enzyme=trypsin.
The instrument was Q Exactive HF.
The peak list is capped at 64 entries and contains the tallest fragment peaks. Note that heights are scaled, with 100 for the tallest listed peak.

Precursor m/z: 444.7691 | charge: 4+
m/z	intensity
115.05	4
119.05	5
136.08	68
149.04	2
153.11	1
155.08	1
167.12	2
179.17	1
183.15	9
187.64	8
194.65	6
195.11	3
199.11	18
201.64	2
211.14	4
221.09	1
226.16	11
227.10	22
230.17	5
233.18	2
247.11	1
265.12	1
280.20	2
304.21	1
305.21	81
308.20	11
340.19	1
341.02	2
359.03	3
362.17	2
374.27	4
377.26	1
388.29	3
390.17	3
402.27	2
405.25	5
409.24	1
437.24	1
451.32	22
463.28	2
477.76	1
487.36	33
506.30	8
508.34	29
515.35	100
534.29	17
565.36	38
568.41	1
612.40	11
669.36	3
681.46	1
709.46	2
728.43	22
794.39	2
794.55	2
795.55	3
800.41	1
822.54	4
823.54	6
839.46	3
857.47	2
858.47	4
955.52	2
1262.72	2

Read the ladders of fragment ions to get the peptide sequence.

The precursor has m/z 444.7691 and charge 4+, which gives a neutral mass of 1775.047 Da.

The y series goes from the C-terminus, and its starting value is water plus a proton (19.018):
y1 451.32: +432.30 = K(+304.21)
y2 508.34: +57.02 = G
y3 565.36: +57.02 = G
y4 728.43: +163.07 = Y
y5 857.47: +129.04 = E
From the last y ion to the intact peptide (MH+): 918.58 = a gap that this step does not resolve

b series, reading in from the N-terminus, initial value a proton (1.007):
b1 402.27: +401.26 = P with the terminal +304.21
b2 515.35: +113.08 = L/I
b3 612.40: +97.05 = P
b4 709.46: +97.06 = P
b5 822.54: +113.08 = L/I

From b 822.54, y 857.47 and the neutral mass: 97.05 = P

This spectrum was matched to [TMTpro]-PLPPLPEYGGK[TMTpro], which has a computed mass of 1775.048 Da. Telling L from I takes more than these masses.

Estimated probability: 0.99
Fragment assignments: b2 (515.35); whole tag (305.21); imm Y (136.08); y3 (565.36); a2 (487.36); y2 (508.34); y4 (728.43); y1 (451.32); PE internal (227.10); PE-CO internal (199.11); PPLPE internal (534.29); LPP internal (308.20); b3 (612.40); y1++ (226.16); LP-CO internal (183.15); PPLP internal (405.25); LP internal (211.14); b5 (822.54); a1 (374.27); GG internal (115.05); PP internal (195.11); y5-H2O (839.46); PEY internal (390.17); y5 (857.47); b1 (402.27); a5 (794.55); PP-CO internal (167.12); b4 (709.46); PLPE internal (437.24); YG internal (221.09); y6++ (477.76); a4 (681.46); LPE internal (340.19)